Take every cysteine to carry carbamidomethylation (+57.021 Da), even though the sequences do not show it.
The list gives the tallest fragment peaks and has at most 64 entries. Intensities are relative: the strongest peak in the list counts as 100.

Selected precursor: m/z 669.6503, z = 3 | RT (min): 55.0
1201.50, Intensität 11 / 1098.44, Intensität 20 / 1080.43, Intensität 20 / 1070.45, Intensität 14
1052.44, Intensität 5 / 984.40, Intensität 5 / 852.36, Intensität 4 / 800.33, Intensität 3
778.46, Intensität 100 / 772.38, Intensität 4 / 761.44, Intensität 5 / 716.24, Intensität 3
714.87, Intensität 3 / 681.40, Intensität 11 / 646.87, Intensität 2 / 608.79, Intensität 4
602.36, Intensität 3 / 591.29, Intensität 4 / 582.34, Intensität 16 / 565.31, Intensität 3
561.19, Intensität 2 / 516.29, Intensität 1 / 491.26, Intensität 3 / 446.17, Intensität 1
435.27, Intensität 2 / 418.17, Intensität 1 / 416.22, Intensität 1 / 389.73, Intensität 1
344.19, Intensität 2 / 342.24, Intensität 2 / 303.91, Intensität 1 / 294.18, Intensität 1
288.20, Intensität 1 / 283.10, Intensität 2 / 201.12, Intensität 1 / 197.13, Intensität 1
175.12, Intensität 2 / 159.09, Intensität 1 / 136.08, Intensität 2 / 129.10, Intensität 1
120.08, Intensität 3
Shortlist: no reliable match
Measured neutral mass: 2005.929 Da

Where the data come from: In terms of species, the sample is from Polytomella sp. SAG 198.80. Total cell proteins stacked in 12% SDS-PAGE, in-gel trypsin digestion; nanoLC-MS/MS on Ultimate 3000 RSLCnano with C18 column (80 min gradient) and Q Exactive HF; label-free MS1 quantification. Conditions of this sample: strain: SAG 198.80; material: cells; medium: HBP medium with butyrate (1 gC/L); time: exponential growth phase. Protease for the digest: trypsin. Note that the instrument was Q Exactive HF.